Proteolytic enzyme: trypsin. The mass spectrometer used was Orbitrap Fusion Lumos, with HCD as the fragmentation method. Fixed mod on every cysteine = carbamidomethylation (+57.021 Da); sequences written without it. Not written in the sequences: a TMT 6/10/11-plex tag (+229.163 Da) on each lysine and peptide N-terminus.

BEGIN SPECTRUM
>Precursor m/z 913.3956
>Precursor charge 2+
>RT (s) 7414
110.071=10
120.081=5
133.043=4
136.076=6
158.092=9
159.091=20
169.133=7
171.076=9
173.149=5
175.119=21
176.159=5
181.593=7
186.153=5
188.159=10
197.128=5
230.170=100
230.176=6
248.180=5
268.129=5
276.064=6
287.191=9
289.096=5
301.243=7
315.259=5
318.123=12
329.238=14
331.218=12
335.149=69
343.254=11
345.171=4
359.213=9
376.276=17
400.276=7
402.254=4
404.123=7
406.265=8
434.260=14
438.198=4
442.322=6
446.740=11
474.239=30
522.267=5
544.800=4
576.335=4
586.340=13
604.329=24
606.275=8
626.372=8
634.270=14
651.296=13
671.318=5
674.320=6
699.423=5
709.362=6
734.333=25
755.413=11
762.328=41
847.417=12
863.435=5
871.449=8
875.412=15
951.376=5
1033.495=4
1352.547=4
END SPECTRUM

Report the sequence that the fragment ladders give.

The 2+ precursor at m/z 913.3956 corresponds to a neutral mass of 1824.777 Da.

y ions: C-terminus first, starting mass water plus a proton (19.018):
y1 175.119: +156.101 = R
y2 335.149: +160.030 = C(+57.02)
y? 951.376: +616.227 = a stretch that the mass alone does not identify
y? 1352.547: +401.171 = a stretch that the mass alone does not identify
Delta (MH+ - last y): 473.24 = a gap that may be D + E, or M(+15.99) + P, after taking off the terminal +229.16 (this step gives no order)

Series: b; read from: N-terminus; start: a proton (1.007):
b1 359.213: +358.206 = E with the terminal +229.16
b2 474.239: +115.026 = D
b3 634.270: +160.031 = C(+57.02)
b4 762.328: +128.058 = Q
b5 875.412: +113.084 = L/I

The steps fix EDCQL[616.227]CR, where a mass stands for residues that they leave open. Any L could be I.

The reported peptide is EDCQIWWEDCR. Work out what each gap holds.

616.227 = WWED (calculated 616.228)
Whole peptide: calculated 1824.776 Da, measured 1824.777.

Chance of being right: 99%
Fragment annotation: 133.04 is immonium C(cam), 158.09 is y1-NH3, 159.09 is immonium W, 175.12 is y1, 230.17 is cleaved tag, 318.12 is y2-NH3, 331.22 is a1, 335.15 is y2, 359.21 is b1, 404.12 is int(DCQ), 474.24 is b2, 606.28 is a3, 634.27 is b3, 734.33 is a4, 762.33 is b4, 847.42 is a5, 875.41 is b5, 951.38 is y6, 1352.55 is y9